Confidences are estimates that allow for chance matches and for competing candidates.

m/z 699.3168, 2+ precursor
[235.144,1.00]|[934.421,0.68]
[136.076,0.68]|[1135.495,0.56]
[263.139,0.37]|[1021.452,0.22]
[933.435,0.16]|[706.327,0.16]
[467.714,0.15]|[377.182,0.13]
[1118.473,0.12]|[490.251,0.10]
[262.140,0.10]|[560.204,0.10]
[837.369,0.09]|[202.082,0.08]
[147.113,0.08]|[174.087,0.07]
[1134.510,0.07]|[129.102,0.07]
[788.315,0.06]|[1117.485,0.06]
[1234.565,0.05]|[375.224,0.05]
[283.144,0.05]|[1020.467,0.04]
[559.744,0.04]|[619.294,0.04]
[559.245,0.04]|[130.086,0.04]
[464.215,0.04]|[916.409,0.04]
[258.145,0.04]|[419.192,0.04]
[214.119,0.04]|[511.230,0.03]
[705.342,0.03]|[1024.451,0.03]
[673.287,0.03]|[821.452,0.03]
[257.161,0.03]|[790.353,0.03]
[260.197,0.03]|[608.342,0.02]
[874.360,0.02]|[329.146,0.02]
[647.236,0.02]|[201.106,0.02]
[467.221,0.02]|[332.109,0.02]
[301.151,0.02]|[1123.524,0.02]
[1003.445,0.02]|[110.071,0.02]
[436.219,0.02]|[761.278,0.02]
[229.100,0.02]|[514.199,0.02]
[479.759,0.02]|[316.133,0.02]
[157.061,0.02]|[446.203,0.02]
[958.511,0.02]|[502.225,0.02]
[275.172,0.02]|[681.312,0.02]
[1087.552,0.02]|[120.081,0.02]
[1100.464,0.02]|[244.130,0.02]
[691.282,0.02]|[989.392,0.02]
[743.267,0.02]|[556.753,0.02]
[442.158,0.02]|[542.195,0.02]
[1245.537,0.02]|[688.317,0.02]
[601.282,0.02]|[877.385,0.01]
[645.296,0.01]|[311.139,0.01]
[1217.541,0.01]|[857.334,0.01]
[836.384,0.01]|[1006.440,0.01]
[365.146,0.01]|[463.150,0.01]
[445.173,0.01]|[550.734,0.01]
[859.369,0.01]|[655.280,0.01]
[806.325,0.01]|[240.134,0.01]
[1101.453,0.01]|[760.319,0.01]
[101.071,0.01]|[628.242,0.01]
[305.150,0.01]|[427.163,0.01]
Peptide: YVNSPMSQ[+0.9840]DIDK
P(correct): 99%
Mods: deamidation on Q8; Formula: C59H92N14O23S; Calculated mass: 1396.6180 Da; Share of listed intensity explained: 79%; Bond coverage: 11 of 11; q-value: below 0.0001; Neutral mass: 1396.619 Da; Stretches of unproven order: none
Annotated peaks:
| m/z | ion |
|---|---|
| 147.113 | y1 |
| 262.140 | y2 |
| 375.224 | y3 |
| 490.251 | y4 |
| 619.294 | y5 |
| 706.327 | y6 |
| 837.369 | y7 |
| 934.421 | y8 |
| 467.714 | y8^2+ |
| 1021.452 | y9 |
| 511.230 | y9^2+ |
| 1135.495 | y10 |
| 1234.565 | y11 |
| 263.139 | b2 |
| 377.182 | b3 |
| 464.215 | b4 |
| 129.102 | y1-18 |
| 130.086 | y1-17 |
| 244.130 | y2-18 |
| 601.282 | y5-18 |
| 688.317 | y6-18 |
| 916.409 | y8-18 |
| 1003.445 | y9-18 |
| 502.225 | y9-18^2+ |
| 1117.485 | y10-18 |
| 559.245 | y10-18^2+ |
| 559.744 | y10-17^2+ |
| 1217.541 | y11-17 |
| 446.203 | b4-18 |
| 235.144 | a2 |
| 436.219 | a4 |
| 174.087 | int NS-28 |
| 201.106 | int PM-28 |
| 202.082 | int NS |
| 214.119 | int VN |
| 229.100 | int PM |
| 301.151 | int VNS |
| 316.133 | int SPM |
| 332.109 | int SQ[+0.9840]D |
| 445.173 | int PMSQ[+0.9840] |
| 463.150 | int MSQ[+0.9840]D |
| 560.204 | int PMSQ[+0.9840]D |
| 673.287 | int PMSQ[+0.9840]DI |
| 136.076 | immonium Y |

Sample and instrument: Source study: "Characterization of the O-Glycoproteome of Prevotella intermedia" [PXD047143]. The sample derives from Prevotella intermedia ATCC 25611 = DSM 20706. The sample: strain: ATCC 25611. Protein digestion was performed with trypsin. MS used: Orbitrap Fusion Lumos.